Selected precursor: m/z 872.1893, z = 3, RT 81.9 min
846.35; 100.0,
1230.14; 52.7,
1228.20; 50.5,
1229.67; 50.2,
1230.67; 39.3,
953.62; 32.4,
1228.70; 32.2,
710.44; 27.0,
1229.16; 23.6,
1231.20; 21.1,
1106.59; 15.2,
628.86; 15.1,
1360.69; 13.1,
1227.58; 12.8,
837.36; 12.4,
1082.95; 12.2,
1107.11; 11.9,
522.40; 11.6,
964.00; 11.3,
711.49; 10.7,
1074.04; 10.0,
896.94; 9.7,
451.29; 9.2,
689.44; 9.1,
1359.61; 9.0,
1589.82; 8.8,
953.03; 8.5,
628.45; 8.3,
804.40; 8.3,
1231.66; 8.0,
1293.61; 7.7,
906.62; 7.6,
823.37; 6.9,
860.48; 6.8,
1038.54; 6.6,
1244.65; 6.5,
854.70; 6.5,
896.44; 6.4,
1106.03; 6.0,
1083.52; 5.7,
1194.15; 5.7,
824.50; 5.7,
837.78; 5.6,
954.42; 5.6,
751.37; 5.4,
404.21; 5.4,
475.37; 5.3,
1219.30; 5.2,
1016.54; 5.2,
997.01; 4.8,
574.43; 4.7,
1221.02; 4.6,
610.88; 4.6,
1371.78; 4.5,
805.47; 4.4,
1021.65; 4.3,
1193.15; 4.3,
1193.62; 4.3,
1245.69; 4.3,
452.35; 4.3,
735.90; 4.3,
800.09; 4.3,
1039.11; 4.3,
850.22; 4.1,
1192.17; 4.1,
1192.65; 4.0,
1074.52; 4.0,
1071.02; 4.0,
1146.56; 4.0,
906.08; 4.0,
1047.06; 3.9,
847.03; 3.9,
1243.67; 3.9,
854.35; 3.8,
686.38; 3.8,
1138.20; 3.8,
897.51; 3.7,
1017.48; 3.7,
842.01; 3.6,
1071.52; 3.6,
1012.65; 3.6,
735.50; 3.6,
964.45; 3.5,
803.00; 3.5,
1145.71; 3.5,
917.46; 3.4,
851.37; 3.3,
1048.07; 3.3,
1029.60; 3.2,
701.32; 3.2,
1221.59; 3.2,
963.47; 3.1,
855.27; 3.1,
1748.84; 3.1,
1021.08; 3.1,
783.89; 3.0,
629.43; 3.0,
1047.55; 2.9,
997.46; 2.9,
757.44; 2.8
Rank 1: (tmtpro)-VAVDDIVEVDK(tmtpro)ISTAK(tmtpro) (99%)
Modified residues: a TMTpro tag on the N-terminus, a TMTpro tag on K11 and a TMTpro tag on K16
Formula: C98[13C]21H203N21[15N]6O36
Mass error: +1.9 ppm
Bonds covered: 13 of 15
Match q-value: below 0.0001
Protein's organism: Streptomyces formicae
Order not shown by the fragments: K11-I12, S13-T14
Peak identities: 451.29 [y1], 522.40 [y2], 710.44 [y4], 628.45 [y6++], 735.50 [y8++], 800.09 [y9++], 906.08 [y11++], 964.00 [y12++], 1021.08 [y13++], 1106.59 [y15++], 404.21 [b1], 475.37 [b2], 574.43 [b3], 689.44 [b4], 804.40 [b5], 917.46 [b6], 1016.54 [b7], 1145.71 [b8], 1244.65 [b9], 1359.61 [b10], 953.03 [b12++], 1047.06 [b14++], 1082.95 [b15++], 896.94 [b11++ or y11-H2O++], 1074.04 [b15-H2O++ or b15-NH3++], 711.49 [y4 M+1], 1017.48 [b7 M+1], 1245.69 [b9 M+1]

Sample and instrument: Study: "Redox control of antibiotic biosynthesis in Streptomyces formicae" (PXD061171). Sample origin: Streptomyces formicae. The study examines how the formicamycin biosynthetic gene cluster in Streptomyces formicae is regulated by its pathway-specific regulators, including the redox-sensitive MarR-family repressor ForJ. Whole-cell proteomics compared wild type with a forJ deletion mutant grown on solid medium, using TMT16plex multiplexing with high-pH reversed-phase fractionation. Recorded for this sample: material: whole-cell biomass; medium: SFM agar; time: 5 days growth. The sample was digested using trypsin. Instrument: Orbitrap Eclipse, CID. Low-resolution MS/MS; allow 0.5 m/z on fragment masses.